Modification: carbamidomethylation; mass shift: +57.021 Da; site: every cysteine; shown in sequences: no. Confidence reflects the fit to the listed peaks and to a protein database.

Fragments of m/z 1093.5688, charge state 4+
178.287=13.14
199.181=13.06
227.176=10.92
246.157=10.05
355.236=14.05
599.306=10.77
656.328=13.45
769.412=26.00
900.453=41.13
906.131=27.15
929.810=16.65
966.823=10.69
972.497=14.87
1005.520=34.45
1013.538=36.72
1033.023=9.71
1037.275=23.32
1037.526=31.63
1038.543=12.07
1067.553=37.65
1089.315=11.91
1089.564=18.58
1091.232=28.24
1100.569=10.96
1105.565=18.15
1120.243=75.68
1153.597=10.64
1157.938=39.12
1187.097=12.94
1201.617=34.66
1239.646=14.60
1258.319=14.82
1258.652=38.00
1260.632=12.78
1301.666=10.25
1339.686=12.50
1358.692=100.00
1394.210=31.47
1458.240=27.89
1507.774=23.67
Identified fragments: 246.157 is y2; 1105.565 is y20++; 1187.097 is y21++; 1260.632 is y22++; 1358.692 is y24++; 906.131 is y24+++; 1394.210 is y25++; 929.810 is y25+++; 1458.240 is y26++; 972.497 is y26+++; 1507.774 is y27++; 1005.520 is y27+++; 1038.543 is y28+++; 1067.553 is y29+++; 1091.232 is y30+++; 1120.243 is y31+++; 1157.938 is y32+++; 1201.617 is y33+++; 1258.319 is y35+++; 1339.686 is y37+++; 227.176 is b2; 355.236 is b3; 599.306 is b5; 656.328 is b6; 769.412 is b7; 900.453 is b8; 1013.538 is b9; 1100.569 is b10; 1153.597 is b11-H2O; 199.181 is a2; 1089.315 is p-NH3++++; 1089.564 is p-NH3++++ isotope; 1258.652 is y35+++ isotope
Call: ILQDEGLMISASVVQAPVFYGHAQMVNFEALRPLAAEEAR
Assignment confidence: fairly confident
Not ruled out: nothing close
Mods: none | Calculated mass: 4370.2191 Da | Mass error: +6.2 ppm | Cleavages seen: 18 of 39 | Source protein: USG-1 protein (usg, P08390) | Position in protein: 223-262 | Protein's organism: Escherichia coli | Neutral mass: 4370.246 Da

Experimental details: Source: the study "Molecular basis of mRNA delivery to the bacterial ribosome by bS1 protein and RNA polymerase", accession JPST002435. Origin (species): Escherichia coli. Conditions of this sample: fraction: peptide SEC fraction 5. Protease: trypsin. Instrument: Orbitrap Fusion Lumos (fragmentation by HCD).